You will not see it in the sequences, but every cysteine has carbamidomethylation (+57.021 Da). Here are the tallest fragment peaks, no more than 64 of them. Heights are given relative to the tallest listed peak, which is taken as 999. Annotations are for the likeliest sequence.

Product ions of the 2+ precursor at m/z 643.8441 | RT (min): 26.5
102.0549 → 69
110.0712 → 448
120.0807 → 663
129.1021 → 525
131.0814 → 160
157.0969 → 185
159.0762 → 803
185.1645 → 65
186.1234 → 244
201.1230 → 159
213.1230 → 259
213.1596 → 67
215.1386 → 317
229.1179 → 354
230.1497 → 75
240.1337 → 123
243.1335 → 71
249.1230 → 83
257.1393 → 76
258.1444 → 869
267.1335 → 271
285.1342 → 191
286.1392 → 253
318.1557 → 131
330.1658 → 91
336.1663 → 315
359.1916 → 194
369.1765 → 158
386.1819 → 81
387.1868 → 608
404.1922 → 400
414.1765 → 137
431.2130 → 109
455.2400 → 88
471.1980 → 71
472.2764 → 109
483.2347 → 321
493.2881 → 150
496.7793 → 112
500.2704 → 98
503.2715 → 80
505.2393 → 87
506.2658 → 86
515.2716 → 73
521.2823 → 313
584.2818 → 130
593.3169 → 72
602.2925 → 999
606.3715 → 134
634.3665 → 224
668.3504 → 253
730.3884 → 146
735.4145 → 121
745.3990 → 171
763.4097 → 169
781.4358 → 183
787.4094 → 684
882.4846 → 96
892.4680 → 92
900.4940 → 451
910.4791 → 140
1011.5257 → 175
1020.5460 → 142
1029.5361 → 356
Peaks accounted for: 102.0549 = y1-H2O | 110.0712 = imm(H) | 120.0807 = imm(F) | 129.1021 = internal GV-CO | 131.0814 = a2 | 157.0969 = internal GV | 159.0762 = b2 | 186.1234 = internal GK | 201.1230 = internal VE-CO | 215.1386 = internal EL-CO | 229.1179 = internal VE | 230.1497 = a3 | 240.1337 = b3-H2O | 243.1335 = internal EL | 249.1230 = y2-H2O | 257.1393 = internal HF-CO | 258.1444 = b3 | 267.1335 = y2 | 285.1342 = internal HF | 286.1392 = internal GVE | 318.1557 = internal PTH-H2O | 336.1663 = internal PTH | 359.1916 = a4 | 369.1765 = b4-H2O | 386.1819 = y3-H2O | 387.1868 = b4 | 404.1922 = y3 | 472.2764 = a5 | 483.2347 = internal PTHF | 500.2704 = b5 | 505.2393 = y4 | 506.2658 = y9-H2O^2+ | 515.2716 = y9^2+ | 584.2818 = y5-H2O | 593.3169 = y11^2+ | 602.2925 = y5 | 730.3884 = y6 | 787.4094 = y7 | 882.4846 = y8-H2O | 900.4940 = y8 | 1011.5257 = y9-H2O | 1020.5460 = b10 | 1029.5361 = y9
First choice: TGVELGKPTHFT, probability 0.99
Modifications: none
Theoretical neutral mass: 1285.6667 Da
Explained intensity: 80%
Backbone bonds with an ion: 10 of 11

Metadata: The sample comes from Homo sapiens. Sample details: clinical group: histologically normal; time: adult; material: lung; extract: basic reversed-phase peptide fractionation; method: basic reversed-phase fractionation, LTQ Orbitrap Velos; fraction: 06. Acquired with HCD fragmentation.